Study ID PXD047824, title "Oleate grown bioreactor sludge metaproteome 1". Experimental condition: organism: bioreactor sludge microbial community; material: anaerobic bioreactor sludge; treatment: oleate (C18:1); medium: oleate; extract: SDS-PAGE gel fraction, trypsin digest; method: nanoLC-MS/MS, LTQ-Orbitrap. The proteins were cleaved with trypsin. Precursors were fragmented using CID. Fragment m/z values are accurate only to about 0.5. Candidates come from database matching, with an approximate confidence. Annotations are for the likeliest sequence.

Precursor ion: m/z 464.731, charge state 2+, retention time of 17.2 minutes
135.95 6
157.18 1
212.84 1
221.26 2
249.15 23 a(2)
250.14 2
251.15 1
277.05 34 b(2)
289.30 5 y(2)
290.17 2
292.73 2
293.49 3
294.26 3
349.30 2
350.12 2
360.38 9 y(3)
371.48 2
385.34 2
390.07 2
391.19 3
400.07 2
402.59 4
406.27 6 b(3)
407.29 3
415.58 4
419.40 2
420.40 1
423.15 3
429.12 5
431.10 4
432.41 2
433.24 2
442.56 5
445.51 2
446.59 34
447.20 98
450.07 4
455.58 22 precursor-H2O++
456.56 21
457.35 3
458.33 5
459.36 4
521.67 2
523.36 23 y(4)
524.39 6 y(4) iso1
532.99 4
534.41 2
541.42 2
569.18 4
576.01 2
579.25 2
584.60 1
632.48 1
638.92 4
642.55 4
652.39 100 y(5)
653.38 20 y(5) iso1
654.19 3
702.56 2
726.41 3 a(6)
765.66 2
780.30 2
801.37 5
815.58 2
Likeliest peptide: LYEYANR
Estimated confidence: high, 95%
Modifications: none | Molecular formula: C42H61N11O13 | Theoretical neutral mass: 927.4450 Da | Matched intensity: 47% | Neutral mass: 927.447 Da